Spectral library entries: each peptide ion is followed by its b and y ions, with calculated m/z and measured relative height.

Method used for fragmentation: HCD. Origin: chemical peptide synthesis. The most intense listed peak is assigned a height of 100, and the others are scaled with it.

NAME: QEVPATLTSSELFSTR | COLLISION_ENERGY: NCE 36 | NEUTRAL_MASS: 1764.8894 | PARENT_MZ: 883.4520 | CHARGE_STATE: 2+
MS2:
picco 175.119 int. 9.9 <y1> / picco 258.108 int. 77.7 <b2> / picco 357.177 int. 32.3 <b3> /
picco 363.199 int. 4.5 <y3> / picco 510.267 int. 8.9 <y4> / picco 623.351 int. 13.0 <y5> /
picco 705.367 int. 3.3 <y13^2> / picco 752.394 int. 4.7 <y6> / picco 839.426 int. 11.6 <y7> /
picco 926.458 int. 29.5 <y8> / picco 1027.505 int. 43.2 <y9> / picco 1140.589 int. 26.8 <y10> /
picco 1241.637 int. 26.9 <y11> / picco 1312.674 int. 11.3 <y12> / picco 1409.727 int. 100.0 <y13>
$$$$

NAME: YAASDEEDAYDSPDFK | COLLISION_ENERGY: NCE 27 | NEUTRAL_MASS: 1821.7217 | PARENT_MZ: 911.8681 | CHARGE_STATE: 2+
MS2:
picco 147.113 int. 10.5 <y1> / picco 235.108 int. 100.0 <b2> / picco 294.181 int. 26.0 <y2> /
picco 306.145 int. 41.3 <b3> / picco 393.177 int. 9.9 <b4> / picco 506.261 int. 52.1 <y4> /
picco 593.293 int. 48.7 <y5> / picco 708.320 int. 27.1 <y6> / picco 871.383 int. 41.9 <y7> /
picco 942.420 int. 26.9 <y8> / picco 1057.447 int. 37.7 <y9> / picco 1186.490 int. 20.5 <y10> /
picco 1315.532 int. 18.2 <y11> / picco 1430.559 int. 22.0 <y12> / picco 1517.591 int. 26.3 <y13> /
picco 1588.629 int. 23.7 <y14>
$$$$

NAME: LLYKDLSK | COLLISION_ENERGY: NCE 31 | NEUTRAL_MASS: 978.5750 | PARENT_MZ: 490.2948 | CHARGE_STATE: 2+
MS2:
picco 147.113 int. 33.2 <y1> / picco 227.175 int. 28.9 <b2> / picco 347.229 int. 7.0 <y3> /
picco 377.211 int. 19.8 <y6^2> / picco 433.753 int. 23.3 <y7^2> / picco 462.256 int. 23.2 <y4> /
picco 590.351 int. 23.1 <y5> / picco 753.414 int. 100.0 <y6> / picco 866.498 int. 21.0 <y7>
$$$$

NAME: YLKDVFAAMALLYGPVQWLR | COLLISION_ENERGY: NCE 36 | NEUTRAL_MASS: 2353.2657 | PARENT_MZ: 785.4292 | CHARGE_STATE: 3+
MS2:
picco 175.119 int. 35.8 <y1> / picco 277.155 int. 4.9 <b2> / picco 288.203 int. 9.0 <y2> /
picco 399.735 int. 7.7 <y6^2> / picco 419.229 int. 5.8 <b7^2> / picco 454.747 int. 11.9 <b8^2> /
picco 474.282 int. 12.8 <y3> / picco 520.268 int. 8.0 <b9^2> / picco 520.277 int. 8.0 <b4> /
picco 602.341 int. 13.1 <y4> / picco 619.345 int. 9.9 <b5> / picco 766.413 int. 7.2 <b6> /
picco 798.462 int. 49.3 <y6> / picco 837.451 int. 17.2 <b7> / picco 855.484 int. 100.0 <y7> /
picco 908.488 int. 48.5 <b8> / picco 975.519 int. 5.1 <y17^2> / picco 1018.547 int. 85.2 <y8> /
picco 1039.528 int. 12.0 <b9> / picco 1110.565 int. 22.4 <b10> / picco 1131.631 int. 25.5 <y9> /
picco 1223.649 int. 5.5 <b11> / picco 1244.715 int. 13.1 <y10>
$$$$

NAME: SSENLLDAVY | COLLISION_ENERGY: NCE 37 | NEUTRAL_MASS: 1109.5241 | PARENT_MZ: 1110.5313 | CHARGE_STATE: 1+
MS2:
picco 175.071 int. 31.9 <b2> / picco 182.081 int. 4.0 <y1> / picco 281.150 int. 4.5 <y2> /
picco 304.114 int. 31.0 <b3> / picco 352.187 int. 5.0 <y3> / picco 418.157 int. 86.0 <b4> /
picco 531.241 int. 100.0 <b5> / picco 644.325 int. 7.1 <b6> / picco 759.352 int. 2.8 <b7> /
picco 830.389 int. 2.9 <b8>
$$$$

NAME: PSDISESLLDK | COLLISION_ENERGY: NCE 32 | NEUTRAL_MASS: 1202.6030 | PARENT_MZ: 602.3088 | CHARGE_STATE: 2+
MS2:
picco 147.113 int. 92.7 <y1> / picco 185.092 int. 60.0 <b2> / picco 262.140 int. 22.7 <y2> /
picco 300.119 int. 75.2 <b3> / picco 375.224 int. 36.9 <y3> / picco 413.203 int. 16.6 <b4> /
picco 704.383 int. 17.0 <y6> / picco 791.415 int. 67.5 <y7> / picco 904.499 int. 21.8 <y8> /
picco 1019.526 int. 56.2 <y9> / picco 1106.558 int. 100.0 <y10>
$$$$

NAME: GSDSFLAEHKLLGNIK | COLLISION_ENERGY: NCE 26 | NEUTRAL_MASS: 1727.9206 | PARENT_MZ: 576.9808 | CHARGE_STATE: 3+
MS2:
picco 145.061 int. 24.6 <b2> / picco 147.113 int. 5.3 <y1> / picco 260.088 int. 9.8 <b3> /
picco 260.197 int. 1.8 <y2> / picco 329.218 int. 0.6 <y6^2> / picco 347.120 int. 13.4 <b4> /
picco 374.240 int. 0.8 <y3> / picco 393.266 int. 4.4 <y7^2> / picco 431.261 int. 6.3 <y4> /
picco 461.795 int. 12.5 <y8^2> / picco 494.188 int. 5.1 <b5> / picco 526.317 int. 10.9 <y9^2> /
picco 536.757 int. 2.3 <b10^2> / picco 544.345 int. 8.6 <y5> / picco 561.835 int. 54.5 <y10^2> /
picco 593.299 int. 5.8 <b11^2> / picco 607.272 int. 3.2 <b6> / picco 618.377 int. 81.1 <y11^2> /
picco 649.841 int. 2.4 <b12^2> / picco 657.429 int. 8.7 <y6> / picco 678.309 int. 1.2 <b7> /
picco 691.911 int. 64.0 <y12^2> / picco 735.427 int. 76.4 <y13^2> / picco 791.915 int. 2.0 <b15^2> /
picco 792.941 int. 100.0 <y14^2> / picco 836.457 int. 2.6 <y15^2> / picco 922.583 int. 2.2 <y8> /
picco 944.411 int. 0.8 <b9> / picco 1051.626 int. 1.4 <y9> / picco 1072.506 int. 0.6 <b10> /
picco 1122.663 int. 1.0 <y10>
$$$$

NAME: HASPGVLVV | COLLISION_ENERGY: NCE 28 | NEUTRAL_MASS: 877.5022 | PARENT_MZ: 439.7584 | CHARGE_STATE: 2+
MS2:
picco 118.086 int. 13.6 <y1> / picco 209.103 int. 7.7 <b2> / picco 217.155 int. 22.4 <y2> /
picco 275.143 int. 4.6 <b6^2> / picco 296.135 int. 13.5 <b3> / picco 331.685 int. 8.2 <b7^2> /
picco 450.210 int. 11.9 <b5> / picco 549.278 int. 95.5 <b6> / picco 662.362 int. 100.0 <b7> /
picco 761.430 int. 11.4 <b8>
$$$$

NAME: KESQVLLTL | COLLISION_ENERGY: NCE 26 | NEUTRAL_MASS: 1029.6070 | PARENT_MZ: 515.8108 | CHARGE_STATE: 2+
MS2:
picco 132.102 int. 27.1 <y1> / picco 233.150 int. 89.8 <y2> / picco 258.145 int. 1.7 <b2> /
picco 286.656 int. 1.8 <b5^2> / picco 343.198 int. 13.9 <b6^2> / picco 346.234 int. 7.7 <y3> /
picco 399.740 int. 7.5 <b7^2> / picco 450.263 int. 23.5 <b8^2> / picco 459.318 int. 1.9 <y4> /
picco 473.235 int. 2.7 <b4> / picco 558.386 int. 0.6 <y5> / picco 572.304 int. 27.8 <b5> /
picco 685.388 int. 57.2 <b6> / picco 798.472 int. 100.0 <b7> / picco 899.520 int. 35.0 <b8>
$$$$

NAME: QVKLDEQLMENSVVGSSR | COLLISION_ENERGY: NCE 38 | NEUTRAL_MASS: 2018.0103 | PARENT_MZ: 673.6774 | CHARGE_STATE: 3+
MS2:
picco 175.119 int. 17.9 <y1> / picco 228.134 int. 6.7 <b2> / picco 262.151 int. 5.1 <y2> /
picco 349.183 int. 6.9 <y3> / picco 406.204 int. 68.8 <y4> / picco 421.224 int. 5.0 <b7^2> /
picco 469.313 int. 3.0 <b4> / picco 477.766 int. 3.5 <b8^2> / picco 505.273 int. 100.0 <y5> /
picco 584.340 int. 1.8 <b5> / picco 604.341 int. 35.5 <y6> / picco 691.373 int. 37.9 <y7> /
picco 713.383 int. 11.9 <b6> / picco 805.416 int. 56.3 <y8> / picco 807.414 int. 7.6 <b14^2> /
picco 841.441 int. 18.4 <b7> / picco 934.459 int. 52.7 <y9> / picco 954.525 int. 9.8 <b8> /
picco 1065.499 int. 24.4 <y10> / picco 1178.583 int. 3.1 <y11>
$$$$

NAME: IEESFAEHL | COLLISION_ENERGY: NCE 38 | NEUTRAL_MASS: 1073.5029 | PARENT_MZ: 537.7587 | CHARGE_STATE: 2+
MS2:
picco 132.102 int. 0.6 <y1> / picco 243.134 int. 40.8 <b2> / picco 269.161 int. 100.0 <y2> /
picco 308.658 int. 1.2 <y5^2> / picco 372.177 int. 2.2 <b3> / picco 398.203 int. 19.1 <y3> /
picco 469.241 int. 25.0 <y4> / picco 616.309 int. 10.6 <y5> / picco 703.341 int. 15.0 <y6> /
picco 832.384 int. 15.4 <y7> / picco 943.416 int. 6.3 <b8> / picco 961.426 int. 12.2 <y8>
$$$$

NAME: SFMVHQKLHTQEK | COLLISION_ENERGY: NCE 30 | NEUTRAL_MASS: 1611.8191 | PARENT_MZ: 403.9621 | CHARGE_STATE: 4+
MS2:
picco 147.113 int. 21.3 <y1> / picco 235.108 int. 15.4 <b2> / picco 276.155 int. 10.1 <y2> /
picco 321.664 int. 10.9 <y5^2> / picco 378.206 int. 2.9 <y6^2> / picco 383.544 int. 72.1 <y9^3> /
picco 416.567 int. 25.7 <y10^3> / picco 442.253 int. 4.0 <y7^2> / picco 460.247 int. 43.9 <y11^3> /
picco 505.262 int. 32.2 <y4> / picco 506.283 int. 12.2 <y8^2> / picco 509.270 int. 8.3 <y12^3> /
picco 574.812 int. 100.0 <y9^2> / picco 624.346 int. 36.1 <y10^2> / picco 642.321 int. 22.7 <y5> /
picco 689.867 int. 10.3 <y11^2> / picco 755.405 int. 14.2 <y6> / picco 883.500 int. 16.9 <y7> /
picco 1011.558 int. 14.1 <y8>
$$$$

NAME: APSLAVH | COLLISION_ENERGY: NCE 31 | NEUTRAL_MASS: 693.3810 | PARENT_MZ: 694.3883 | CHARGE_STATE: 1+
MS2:
picco 156.077 int. 100.0 <y1> / picco 169.097 int. 5.1 <b2> / picco 255.145 int. 91.0 <y2> /
picco 326.182 int. 47.6 <y3> / picco 369.213 int. 37.6 <b4> / picco 439.266 int. 12.7 <y4> /
picco 440.250 int. 81.1 <b5> / picco 526.298 int. 11.7 <y5> / picco 539.319 int. 69.4 <b6> /
picco 623.351 int. 3.4 <y6>
$$$$